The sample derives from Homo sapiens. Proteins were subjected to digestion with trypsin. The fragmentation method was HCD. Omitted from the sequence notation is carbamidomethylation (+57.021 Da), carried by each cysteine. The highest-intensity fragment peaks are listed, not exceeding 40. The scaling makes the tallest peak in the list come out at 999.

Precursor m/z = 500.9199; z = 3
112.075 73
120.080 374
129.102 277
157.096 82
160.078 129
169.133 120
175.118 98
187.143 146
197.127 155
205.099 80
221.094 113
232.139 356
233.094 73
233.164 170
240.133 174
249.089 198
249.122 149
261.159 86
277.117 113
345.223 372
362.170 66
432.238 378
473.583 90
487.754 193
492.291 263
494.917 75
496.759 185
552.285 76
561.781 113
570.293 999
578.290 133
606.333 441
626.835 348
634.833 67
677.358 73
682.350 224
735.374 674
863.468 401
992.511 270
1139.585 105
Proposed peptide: M(ox)TIFEKENFIGR (99%)
Formula: C67H105N17O20S | Monoisotopic mass: 1499.7443 Da | Backbone bonds with an ion: 11 of 11 | Source protein: Beta-crystallin A3 (CRYBA1, P05813) | Species: Homo sapiens | Measured neutral mass: 1499.738 Da | Residues whose order the peaks leave open: none
Annotation: imm F 120.080 | y_1 175.118 | a_2 221.094 | y_2 232.139 | IF-CO internal 233.164 | b_2 249.089 | FE-CO internal 249.122 | IF internal 261.159 | FE internal 277.117 | y_3 345.223 | b_3 362.170 | y_7(2+) 432.238 | y_8-H2O(2+) 487.754 | y_4 492.291 | prec-H2O(3+) 494.917 | y_8(2+) 496.759 | y_9-NH3(2+) 561.781 | y_9(2+) 570.293 | y_5 606.333 | y_10(2+) 626.835 | y_11(2+) 677.358 | y_6 735.374 | y_7 863.468 | y_8 992.511 | y_9 1139.585